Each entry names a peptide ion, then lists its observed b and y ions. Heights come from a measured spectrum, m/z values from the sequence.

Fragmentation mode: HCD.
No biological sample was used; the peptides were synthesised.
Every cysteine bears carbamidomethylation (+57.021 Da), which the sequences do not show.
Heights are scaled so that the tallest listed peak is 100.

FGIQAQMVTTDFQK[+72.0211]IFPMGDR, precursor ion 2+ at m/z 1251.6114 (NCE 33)
1985.946	4% "y16"
1857.887	9% "y15"
1726.847	16% "y14"
1627.778	36% "y13"
1526.731	17% "y12"
1425.683	9% "y11"
1310.656	29% "y10"
1163.588	10% "y9"
1035.529	17% "y8"
875.444	4% "b8"
835.413	17% "y7"
776.376	7% "b7"
722.329	67% "y6"
645.336	5% "b6"
575.261	100% "y5"
517.277	12% "b5"
478.208	5% "y4"
446.240	14% "b4"
347.167	12% "y3"
318.181	15% "b3"
290.146	3% "y2"
205.097	8% "b2"
175.119	26% "y1"

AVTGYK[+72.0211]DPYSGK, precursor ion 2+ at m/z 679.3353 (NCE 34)
866.425	16% "y7"
666.309	30% "y6"
594.283	10% "y10++"
551.282	100% "y5"
454.230	12% "y4"
329.182	12% "b4"
291.166	40% "y3"
204.134	21% "y2"
171.113	44% "b2"
147.113	37% "y1"

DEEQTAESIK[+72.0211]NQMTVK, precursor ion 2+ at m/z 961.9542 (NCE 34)
1421.730	40% "y12"
1320.683	50% "y11"
1249.646	61% "y10"
1120.603	85% "y9"
1033.571	27% "y8"
920.487	83% "y7"
803.305	4% "b7"
720.371	65% "y6"
674.263	7% "b6"
606.328	25% "y5"
603.226	18% "b5"
502.178	16% "b4"
478.269	34% "y4"
374.119	45% "b3"
347.229	36% "y3"
246.181	16% "y2"
245.077	100% "b2"
147.113	35% "y1"

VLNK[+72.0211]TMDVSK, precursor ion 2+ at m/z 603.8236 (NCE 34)
1107.571	13% "y9"
994.487	100% "y8"
880.444	40% "y7"
680.328	73% "y6"
579.281	27% "y5"
554.289	7% "y9++"
527.319	6% "b4"
497.747	10% "y8++"
448.240	22% "y4"
440.726	7% "y7++"
333.213	22% "y3"
327.203	11% "b3"
234.145	31% "y2"
213.160	39% "b2"
147.113	21% "y1"

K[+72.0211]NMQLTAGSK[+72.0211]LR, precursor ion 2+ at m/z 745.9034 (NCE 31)
1290.683	18% "y11"
1203.604	1% "b10"
1176.641	58% "y10"
1045.600	48% "y9"
1003.488	1% "b9"
917.541	71% "y8"
916.456	1% "b8"
859.434	4% "b7"
804.457	100% "y7"
788.397	2% "b6"
703.410	49% "y6"
687.349	10% "b5"
658.848	1% "b11++"
645.845	1% "y11++"
632.373	50% "y5"
602.306	1% "b10++"
575.351	8% "y4"
574.265	20% "b4"
488.319	8% "y3"
446.207	51% "b3"
402.732	1% "y7++"
315.166	89% "b2"
288.203	8% "y2"
175.119	23% "y1"

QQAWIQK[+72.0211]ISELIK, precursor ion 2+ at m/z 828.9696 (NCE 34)
1400.815	57% "y11"
1329.778	48% "y10"
1143.698	97% "y9"
1030.614	92% "y8"
902.556	66% "y7"
702.440	52% "y6"
699.375	15% "b11++"
627.325	8% "b5"
589.356	100% "y5"
514.241	12% "b4"
502.324	27% "y4"
478.253	7% "b7++"
373.281	32% "y3"
328.162	65% "b3"
260.197	47% "y2"
257.124	51% "b2"
147.113	75% "y1"

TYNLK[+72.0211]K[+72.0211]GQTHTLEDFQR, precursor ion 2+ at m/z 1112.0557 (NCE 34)
1731.866	8% "y13"
1531.750	42% "y12"
1331.634	88% "y11"
1274.612	12% "y10"
1146.554	35% "y9"
1045.506	31% "y8"
908.447	45% "y7"
892.477	8% "b6"
807.400	25% "y6"
694.315	36% "y5"
692.361	25% "b5"
565.273	39% "y4"
492.245	20% "b4"
450.246	100% "y3"
379.161	94% "b3"
303.178	13% "y2"
265.118	50% "b2"
175.119	78% "y1"

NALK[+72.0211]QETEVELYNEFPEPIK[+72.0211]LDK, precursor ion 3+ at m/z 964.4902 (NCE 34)
1401.726	12% "y11"
1327.674	4% "b11"
1287.683	6% "y10"
1214.590	21% "b10"
1158.641	28% "y9"
1085.547	13% "b9"
1068.541	3% "y17++"
1011.572	100% "y8"
986.479	21% "b8"
914.519	5% "y7"
857.436	11% "b7"
839.440	6% "y13++"
785.477	77% "y6"
756.389	9% "b6"
688.424	3% "y5"
627.346	5% "b5"
607.799	4% "b10++"
579.824	3% "y9++"
575.340	36% "y4"
543.277	6% "b9++"
506.290	6% "y8++"
499.287	16% "b4"
493.743	3% "b8++"
393.242	5% "y6++"
375.224	10% "y3"
299.171	21% "b3"
262.140	10% "y2"
186.087	9% "b2"
147.113	9% "y1"

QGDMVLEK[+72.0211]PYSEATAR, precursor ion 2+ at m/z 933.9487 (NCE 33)
1566.783	4% "y13"
1435.743	14% "y12"
1336.674	58% "y11"
1223.590	42% "y10"
1094.548	38% "y9"
894.432	100% "y8"
797.379	5% "y7"
773.350	2% "b7"
644.307	3% "b6"
634.315	6% "y6"
547.777	1% "y9++"
547.283	3% "y5"
531.223	5% "b5"
432.155	11% "b4"
418.241	9% "y4"
347.204	2% "y3"
301.114	24% "b3"
246.156	2% "y2"
186.087	4% "b2"
175.119	10% "y1"

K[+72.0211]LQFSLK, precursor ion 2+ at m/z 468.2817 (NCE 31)
735.440	80% "y6"
676.366	4% "b5"
622.356	100% "y5"
589.334	10% "b4"
494.297	50% "y4"
442.266	26% "b3"
395.229	1% "b6++"
368.224	1% "y6++"
347.229	45% "y3"
338.687	2% "b5++"
314.207	43% "b2"
311.682	1% "y5++"
260.197	23% "y2"
147.113	65% "y1"

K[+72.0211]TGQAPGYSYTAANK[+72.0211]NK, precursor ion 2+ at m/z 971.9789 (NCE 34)
1641.787	5% "y15"
1456.707	15% "y13"
1385.670	100% "y12"
1368.643	18% "b13"
1288.617	9% "y11"
1231.595	8% "y10"
1125.521	8% "b10"
1068.532	21% "y9"
981.500	16% "y8"
818.437	24% "y7"
717.389	21% "y6"
693.338	13% "y12++"
646.352	23% "y5"
575.315	25% "y4"
558.288	35% "b5"
487.251	26% "b4"
461.272	14% "y3"
359.193	11% "b3"
302.171	38% "b2"
261.156	9% "y2"
147.113	6% "y1"

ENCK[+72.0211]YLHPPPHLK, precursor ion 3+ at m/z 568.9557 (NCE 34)
1101.620	1% "y9"
938.557	2% "y8"
825.473	7% "y7"
688.414	100% "y6"
651.372	11% "y10++"
591.361	33% "y5"
551.314	14% "y9++"
494.309	15% "y4"
469.782	1% "y8++"
413.240	17% "y7++"
397.256	4% "y3"
344.711	17% "y6++"
296.184	3% "y5++"
260.197	11% "y2"
244.093	4% "b2"
147.113	13% "y1"

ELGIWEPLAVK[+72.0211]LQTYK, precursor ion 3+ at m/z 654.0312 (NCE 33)
1232.725	33% "y10"
1135.672	20% "y9"
1022.588	92% "y8"
951.551	69% "y7"
938.498	10% "b8"
852.483	100% "y6"
825.414	11% "b7"
728.361	56% "b6"
654.864	44% "b11++"
652.366	97% "y5"
616.866	32% "y10++"
599.319	10% "b5"
539.282	34% "y4"
476.279	17% "y7++"
426.745	11% "y6++"
413.239	13% "b4"
411.224	86% "y3"
310.176	35% "y2"
300.155	29% "b3"
270.145	23% "y4++"
243.134	54% "b2"
147.113	47% "y1"

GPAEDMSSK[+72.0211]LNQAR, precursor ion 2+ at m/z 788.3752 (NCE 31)
1421.669	27% "y12"
1350.632	34% "y11"
1221.589	63% "y10"
1106.562	54% "y9"
975.522	100% "y8"
975.409	2% "b9"
888.490	40% "y7"
801.458	22% "y6"
775.293	1% "b8"
759.865	5% "y13++"
711.338	3% "y12++"
688.261	1% "b7"
601.342	41% "y5"
601.229	13% "b6"
488.265	55% "y8++"
488.258	55% "y4"
470.188	22% "b5"
374.215	16% "y3"
355.161	27% "b4"
246.156	17% "y2"
226.119	68% "b3"
175.119	35% "y1"
155.081	74% "b2"